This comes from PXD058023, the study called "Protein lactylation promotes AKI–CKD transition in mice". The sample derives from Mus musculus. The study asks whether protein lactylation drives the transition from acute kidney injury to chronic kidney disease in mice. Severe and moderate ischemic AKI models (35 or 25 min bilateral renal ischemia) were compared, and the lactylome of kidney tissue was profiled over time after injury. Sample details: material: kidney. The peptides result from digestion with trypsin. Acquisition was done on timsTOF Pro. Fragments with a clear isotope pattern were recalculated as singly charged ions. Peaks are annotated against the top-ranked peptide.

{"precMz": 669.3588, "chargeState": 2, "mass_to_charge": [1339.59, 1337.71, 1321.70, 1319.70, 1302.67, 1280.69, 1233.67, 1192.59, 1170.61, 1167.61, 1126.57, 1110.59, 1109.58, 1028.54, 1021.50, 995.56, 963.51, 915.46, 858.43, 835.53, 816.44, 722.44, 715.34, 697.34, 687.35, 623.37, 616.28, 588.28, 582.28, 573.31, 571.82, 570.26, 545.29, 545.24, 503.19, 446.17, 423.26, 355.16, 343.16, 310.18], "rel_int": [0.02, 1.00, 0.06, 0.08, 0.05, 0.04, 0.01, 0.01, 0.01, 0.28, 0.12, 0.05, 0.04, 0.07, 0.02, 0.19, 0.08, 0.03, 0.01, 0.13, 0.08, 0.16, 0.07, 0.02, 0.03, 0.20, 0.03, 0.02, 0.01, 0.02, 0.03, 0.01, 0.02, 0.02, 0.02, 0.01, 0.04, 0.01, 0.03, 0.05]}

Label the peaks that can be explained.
{"1337.71": "parent", "1167.61": "y9", "623.37": "y4", "995.56": "y7", "722.44": "y5", "835.53": "y6", "715.34": "b7", "1028.54": "b9", "1110.59": "y8", "310.18": "y2", "1280.69": "y10", "423.26": "y3", "343.16": "b4", "616.28": "b6", "687.35": "a7", "915.46": "b8", "697.34": "b7-H2O", "588.28": "a6", "573.31": "int(C[Carbamidomethyl]LVK[Lactyl])", "503.19": "b5", "446.17": "int(LGDC[Carbamidomethyl])"}

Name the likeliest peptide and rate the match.
GLGDC[Carbamidomethyl]LVK[Lactyl]IYK [0.90]

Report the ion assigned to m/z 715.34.
m/z 715.34 = b7; the first 7 residues (GLGDCLV), charge 1+.

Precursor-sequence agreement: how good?
Theoretical m/z = 669.3603, thus error = -2.3 ppm.

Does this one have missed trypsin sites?
No, none.